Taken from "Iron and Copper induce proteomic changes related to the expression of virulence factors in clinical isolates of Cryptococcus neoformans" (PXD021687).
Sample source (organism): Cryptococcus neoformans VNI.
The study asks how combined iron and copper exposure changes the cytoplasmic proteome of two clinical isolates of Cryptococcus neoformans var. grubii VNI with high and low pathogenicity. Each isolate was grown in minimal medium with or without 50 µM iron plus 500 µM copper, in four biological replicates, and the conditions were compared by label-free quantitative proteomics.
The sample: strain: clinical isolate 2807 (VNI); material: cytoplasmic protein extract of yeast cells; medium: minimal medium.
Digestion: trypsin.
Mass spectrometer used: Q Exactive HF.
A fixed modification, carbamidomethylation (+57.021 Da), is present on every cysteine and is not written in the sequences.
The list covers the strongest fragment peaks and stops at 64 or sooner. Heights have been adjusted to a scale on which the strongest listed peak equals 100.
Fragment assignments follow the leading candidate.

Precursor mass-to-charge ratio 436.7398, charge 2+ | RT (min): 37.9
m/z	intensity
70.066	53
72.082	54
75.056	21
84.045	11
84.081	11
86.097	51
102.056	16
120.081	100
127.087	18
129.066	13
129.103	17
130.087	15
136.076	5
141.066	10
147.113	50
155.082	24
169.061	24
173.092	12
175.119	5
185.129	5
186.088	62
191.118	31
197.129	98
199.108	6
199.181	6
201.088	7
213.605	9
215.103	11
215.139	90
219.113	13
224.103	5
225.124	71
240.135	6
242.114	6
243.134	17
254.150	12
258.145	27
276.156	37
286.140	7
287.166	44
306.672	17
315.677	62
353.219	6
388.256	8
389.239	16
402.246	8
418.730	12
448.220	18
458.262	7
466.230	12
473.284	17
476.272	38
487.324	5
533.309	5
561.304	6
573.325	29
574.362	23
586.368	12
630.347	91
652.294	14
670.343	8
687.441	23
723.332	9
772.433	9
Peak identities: immonium P (70.07) | immonium E-H2O (84.05) | immonium K-NH3 (84.08) | immonium L/I (86.10) | a1 (102.06) | int(GP-CO) (127.09) | y1-H2O (129.10) | y1-NH3 (130.09) | y1 (147.11) | int(GP) (155.08) | a2 (215.14) | int(GPS-H2O) (224.10) | b2-H2O (225.12) | int(GPS) (242.11) | b2 (243.13) | y2-H2O (258.15) | y2 (276.16) | y5^2+ (287.17) | y6-H2O^2+ (306.67) | y6^2+ (315.68) | y3 (389.24) | y4-H2O (458.26) | b5-H2O (466.23) | y4 (476.27) | y5 (573.33) | y6 (630.35)
ID: ELGPSIEK (confidence 99%)
Modifications: none
Matched intensity: 54%
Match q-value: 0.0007
Protein's organism: Cryptococcus neoformans
Observed mass: 871.465 Da
Order not fixed by the main ion series: E1-L2
Likely interfering peptide: VDALAVQR (2+, m/z 436.25): y1 (175.12) | b2 (215.10) | b3 (286.14) | y3 (402.25) | y4 (473.28) | y5 (586.37) | y7 (772.43)